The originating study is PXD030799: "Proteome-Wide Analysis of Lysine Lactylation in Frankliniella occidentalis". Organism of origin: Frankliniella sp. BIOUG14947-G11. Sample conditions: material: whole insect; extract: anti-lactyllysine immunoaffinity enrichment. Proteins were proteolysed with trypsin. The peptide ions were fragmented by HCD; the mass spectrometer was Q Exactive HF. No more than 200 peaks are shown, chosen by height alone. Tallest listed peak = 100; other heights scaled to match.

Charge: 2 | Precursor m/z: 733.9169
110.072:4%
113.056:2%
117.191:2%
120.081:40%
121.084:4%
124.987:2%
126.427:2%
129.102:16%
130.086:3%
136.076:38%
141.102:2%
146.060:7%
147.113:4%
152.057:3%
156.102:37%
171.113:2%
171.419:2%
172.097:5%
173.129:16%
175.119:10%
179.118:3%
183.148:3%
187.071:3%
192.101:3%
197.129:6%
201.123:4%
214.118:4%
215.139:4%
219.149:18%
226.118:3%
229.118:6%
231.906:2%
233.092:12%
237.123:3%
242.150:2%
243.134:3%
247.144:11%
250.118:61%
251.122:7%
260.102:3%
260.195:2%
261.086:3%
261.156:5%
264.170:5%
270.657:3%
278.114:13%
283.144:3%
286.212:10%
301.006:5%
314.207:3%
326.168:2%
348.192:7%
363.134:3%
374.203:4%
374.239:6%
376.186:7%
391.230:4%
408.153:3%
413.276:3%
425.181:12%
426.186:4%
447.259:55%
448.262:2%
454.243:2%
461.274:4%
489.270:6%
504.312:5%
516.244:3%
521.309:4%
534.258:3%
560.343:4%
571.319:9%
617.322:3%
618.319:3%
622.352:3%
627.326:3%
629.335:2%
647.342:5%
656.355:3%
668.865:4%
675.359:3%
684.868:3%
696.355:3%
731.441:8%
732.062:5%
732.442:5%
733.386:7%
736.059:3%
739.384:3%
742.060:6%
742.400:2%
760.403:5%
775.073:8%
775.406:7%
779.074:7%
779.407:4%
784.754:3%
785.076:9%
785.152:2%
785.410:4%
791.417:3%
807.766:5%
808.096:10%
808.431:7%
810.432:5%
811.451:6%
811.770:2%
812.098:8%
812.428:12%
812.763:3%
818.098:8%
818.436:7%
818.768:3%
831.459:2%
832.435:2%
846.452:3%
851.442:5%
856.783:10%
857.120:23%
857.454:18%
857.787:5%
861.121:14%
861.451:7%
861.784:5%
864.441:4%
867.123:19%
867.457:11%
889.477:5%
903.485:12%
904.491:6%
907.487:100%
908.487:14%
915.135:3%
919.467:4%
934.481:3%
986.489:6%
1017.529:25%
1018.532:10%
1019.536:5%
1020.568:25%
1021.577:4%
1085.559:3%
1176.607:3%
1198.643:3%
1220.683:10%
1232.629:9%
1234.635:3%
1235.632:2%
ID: VFK[Lactyl]LPSTTFIGGK
How sure: 0.90
Molecular formula: C70H111N15O19 | Theoretical neutral mass: 1465.8181 Da | Residues the ladder does not order: V1-F2, S6-T7
Marked peaks: 147.113 (y_1); 261.156 (y_3); 374.239 (y_4); 521.309 (y_5); 622.352 (y_6); 810.432 (y_8); 907.487 (y_9); 454.243 (y_9^2); 1020.568 (y_10); 1220.683 (y_11); 247.144 (b_2); 447.259 (b_3); 560.343 (b_4); 129.102 (y_1-18); 130.086 (y_1-17); 889.477 (y_9-18); 219.149 (a_2); 461.274 (int. FK[Lactyl]L); 534.258 (int. PSTTF); 647.342 (int. PSTTFI); 120.081 (immonium F); 121.084 (immonium F M+1); 448.262 (b_3 M+1); 908.487 (y_9 M+1); 1021.577 (y_10 M+1)